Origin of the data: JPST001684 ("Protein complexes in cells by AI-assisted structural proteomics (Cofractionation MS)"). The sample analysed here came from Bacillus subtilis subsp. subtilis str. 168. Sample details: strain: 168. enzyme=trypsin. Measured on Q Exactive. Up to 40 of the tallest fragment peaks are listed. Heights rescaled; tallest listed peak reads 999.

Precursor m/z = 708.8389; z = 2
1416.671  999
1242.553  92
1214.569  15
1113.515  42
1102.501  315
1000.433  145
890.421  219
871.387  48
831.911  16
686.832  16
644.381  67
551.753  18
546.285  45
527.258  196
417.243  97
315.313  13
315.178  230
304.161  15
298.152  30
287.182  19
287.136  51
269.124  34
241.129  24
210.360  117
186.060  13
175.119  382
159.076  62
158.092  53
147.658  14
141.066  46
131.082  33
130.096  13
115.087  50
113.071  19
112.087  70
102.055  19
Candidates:
- GTRPDTNEEIER - 0.99
Modifications: none
Precursor error: -0.6 ppm
Explained intensity: 89%
Species: Bacillus subtilis
Peak assignments: Imm-E 102.055 | Imm-R-17 112.087 | a2 131.082 | b2-18 141.066 | y1-17 158.092 | b2 159.076 | y1 175.119 | y2-17 287.136 | a3 287.182 | b3-17 298.152 | y2 304.161 | b3 315.178 | y3 417.243 | b5 527.258 | y4 546.285 | y9^2+ 551.753 | b8 871.387 | y7 890.421 | b9 1000.433 | y9 1102.501 | b10 1113.515 | a11 1214.569 | b11 1242.553 | precursor 1416.671